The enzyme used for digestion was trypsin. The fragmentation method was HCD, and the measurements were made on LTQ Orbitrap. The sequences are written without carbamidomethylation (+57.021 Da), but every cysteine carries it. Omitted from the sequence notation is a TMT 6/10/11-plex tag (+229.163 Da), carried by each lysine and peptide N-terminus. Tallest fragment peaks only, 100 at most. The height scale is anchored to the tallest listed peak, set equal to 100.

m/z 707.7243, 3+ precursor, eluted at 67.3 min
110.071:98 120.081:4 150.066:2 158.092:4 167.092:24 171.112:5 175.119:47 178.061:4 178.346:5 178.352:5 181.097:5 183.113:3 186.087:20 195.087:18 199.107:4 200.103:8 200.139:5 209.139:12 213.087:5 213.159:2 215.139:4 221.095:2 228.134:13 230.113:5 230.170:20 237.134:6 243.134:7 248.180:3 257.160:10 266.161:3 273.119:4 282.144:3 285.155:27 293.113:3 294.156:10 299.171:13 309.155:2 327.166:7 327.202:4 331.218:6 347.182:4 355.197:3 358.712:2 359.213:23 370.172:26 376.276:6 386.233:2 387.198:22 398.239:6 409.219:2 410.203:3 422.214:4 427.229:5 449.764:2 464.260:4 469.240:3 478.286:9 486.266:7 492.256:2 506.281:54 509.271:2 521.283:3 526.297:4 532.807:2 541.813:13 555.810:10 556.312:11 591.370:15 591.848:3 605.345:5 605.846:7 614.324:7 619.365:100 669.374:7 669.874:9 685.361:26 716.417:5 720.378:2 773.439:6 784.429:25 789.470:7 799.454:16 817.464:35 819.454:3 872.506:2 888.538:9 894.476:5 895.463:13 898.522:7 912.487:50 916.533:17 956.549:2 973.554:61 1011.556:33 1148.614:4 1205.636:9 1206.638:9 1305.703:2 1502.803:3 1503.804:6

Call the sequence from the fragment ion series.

The precursor ion (m/z 707.7243, charge 3+) has a neutral mass of 2120.151 Da.

y series | from C-terminus | start H2O + H+ (19.018):
y1 175.119: +156.101 = R
y3 387.198: +212.079 = perhaps D + P (order unknown)
y4 486.266: +99.068 = V
y5 614.324: +128.058 = Q
y6 685.361: +71.037 = A
y7 784.429: +99.068 = V
y8 912.487: +128.058 = Q
y9 1011.556: +99.069 = V
y10 1148.614: +137.058 = H
y11 1205.636: +57.022 = G
y 1502.803: +297.167 = a gap of unknown composition
From the last y ion to the intact peptide (MH+): 618.36 = a gap of unknown composition

b ladder, starting at 1.007 for a proton, read from the N-terminus:
b1 359.213: +358.206 = E with the terminal +229.16
b2 506.281: +147.068 = F
b3 619.365: +113.084 = L/I
b4 716.417: +97.052 = P
b5 817.464: +101.047 = T
b6 916.533: +99.069 = V
b7 973.554: +57.021 = G

Putting the steps together: EFLPTVGHVQVAQV[gap 212.079]R. This is not a full sequence. Each L may be isoleucine.

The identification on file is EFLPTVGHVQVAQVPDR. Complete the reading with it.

The gap of 212.079 is PD, calculated 212.080.
The peptide's calculated mass is 2120.158 Da.

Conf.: 0.99
Peaks accounted for: [(175.119, "y1"), (387.198, "y3"), (486.266, "y4"), (614.324, "y5"), (685.361, "y6"), (784.429, "y7"), (912.487, "y8"), (1011.556, "y9"), (1148.614, "y10"), (1205.636, "y11"), (1502.803, "y14"), (359.213, "b1"), (506.281, "b2"), (619.365, "b3"), (716.417, "b4"), (817.464, "b5"), (916.533, "b6"), (973.554, "b7"), (555.810, "b8^2"), (605.345, "b9^2"), (669.374, "b10^2"), (158.092, "y1-NH3"), (273.119, "y2-NH3"), (370.172, "y3-NH3"), (469.240, "y4-NH3"), (894.476, "y8-H2O"), (895.463, "y8-NH3"), (799.454, "b5-H2O"), (898.522, "b6-H2O"), (331.218, "a1"), (478.286, "a2"), (591.370, "a3"), (789.470, "a5"), (888.538, "a6"), (167.092, "internal-GH-CO"), (171.112, "internal-VA"), (181.097, "internal-PT-H2O"), (195.087, "internal-GH"), (199.107, "internal-PT"), (200.103, "internal-AQ"), (200.139, "internal-VQ-CO"), (209.139, "internal-HV-CO"), (213.087, "internal-PD"), (228.134, "internal-VQ"), (237.134, "internal-HV"), (294.156, "internal-VGH"), (299.171, "internal-QVA"), (327.202, "internal-VQV"), (355.197, "internal-PTVG"), (398.239, "internal-VQVA"), (422.214, "internal-GHVQ"), (427.229, "internal-QVAQ"), (464.260, "internal-HVQV"), (492.256, "internal-PTVGH"), (110.071, "imm(H)"), (120.081, "imm(F)"), (230.170, "intact tag"), (556.312, "b8^2 13C"), (605.846, "b9^2 13C"), (669.874, "b10^2 13C"), (1206.638, "y11 13C"), (1503.804, "y14 13C")]